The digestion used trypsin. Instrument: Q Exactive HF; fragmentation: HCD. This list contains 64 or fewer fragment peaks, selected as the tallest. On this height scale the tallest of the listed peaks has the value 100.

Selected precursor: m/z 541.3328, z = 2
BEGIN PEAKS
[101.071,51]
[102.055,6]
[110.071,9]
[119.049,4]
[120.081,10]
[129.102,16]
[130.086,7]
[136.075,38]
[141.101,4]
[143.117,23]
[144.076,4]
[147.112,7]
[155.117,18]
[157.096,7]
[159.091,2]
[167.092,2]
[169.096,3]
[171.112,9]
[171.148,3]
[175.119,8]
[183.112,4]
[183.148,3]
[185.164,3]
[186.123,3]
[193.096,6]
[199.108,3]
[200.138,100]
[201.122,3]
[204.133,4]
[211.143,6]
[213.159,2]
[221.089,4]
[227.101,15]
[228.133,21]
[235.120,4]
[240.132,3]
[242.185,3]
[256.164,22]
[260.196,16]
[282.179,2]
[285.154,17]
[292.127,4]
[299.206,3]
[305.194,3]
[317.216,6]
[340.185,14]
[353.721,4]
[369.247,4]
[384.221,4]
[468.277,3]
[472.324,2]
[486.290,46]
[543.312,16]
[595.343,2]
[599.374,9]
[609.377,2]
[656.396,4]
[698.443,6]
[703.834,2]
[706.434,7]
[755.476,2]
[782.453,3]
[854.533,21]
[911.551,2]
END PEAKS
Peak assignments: 147.11 y1 | 260.20 y2 | 486.29 y4 | 599.37 y5 | 698.44 y6 | 854.53 y8 | 228.13 b2 | 285.15 b3 | 384.22 b4 | 129.10 y1-H2O | 130.09 y1-NH3 | 242.19 y2-H2O | 468.28 y4-H2O | 101.07 a1 | 200.14 a2 | 157.10 internal VG | 183.15 internal LP-CO | 185.16 internal VL-CO | 199.11 internal PE-CO | 211.14 internal LP | 213.16 internal VL | 227.10 internal PE | 256.16 internal VGV | 340.19 internal LPE | 369.25 internal GVVL | 102.06 imm(E)
Sequence: [+57.0215]-AVGVVLPELK (prob. 70%)
Observed mass: 1080.651 Da